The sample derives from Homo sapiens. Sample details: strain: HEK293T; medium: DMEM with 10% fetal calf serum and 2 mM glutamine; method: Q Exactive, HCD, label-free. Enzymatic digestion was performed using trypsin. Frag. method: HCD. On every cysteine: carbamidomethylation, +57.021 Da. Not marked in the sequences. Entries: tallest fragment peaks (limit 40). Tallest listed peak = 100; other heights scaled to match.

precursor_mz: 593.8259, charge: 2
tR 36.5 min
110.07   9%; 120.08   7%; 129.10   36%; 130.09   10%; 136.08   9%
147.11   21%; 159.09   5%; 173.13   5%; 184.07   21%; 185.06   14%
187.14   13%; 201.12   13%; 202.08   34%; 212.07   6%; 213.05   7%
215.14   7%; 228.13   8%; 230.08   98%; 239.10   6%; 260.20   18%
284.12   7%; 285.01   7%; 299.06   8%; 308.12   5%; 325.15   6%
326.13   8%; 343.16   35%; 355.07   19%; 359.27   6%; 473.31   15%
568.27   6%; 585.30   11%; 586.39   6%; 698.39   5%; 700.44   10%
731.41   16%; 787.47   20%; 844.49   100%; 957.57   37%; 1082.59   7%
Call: NDLGSNINVLK - confident, 99%
Elemental formula: C50H87N15O18 | Precursor error: +1.6 ppm | Intensity explained: 71% | Taxon: Homo sapiens | Precursor neutral mass: 1185.637 Da
Annotation: 129.10: y1-H2O, 130.09: y1-NH3, 147.11: y1, 202.08: a2, 212.07: b2-H2O, 213.05: b2-NH3, 228.13: internal NI, 230.08: b2, 260.20: y2, 325.15: b3-H2O, 326.13: b3-NH3, 343.16: b3, 359.27: y3, 473.31: y4, 586.39: y5, 700.44: y6, 787.47: y7, 844.49: y8, 957.57: y9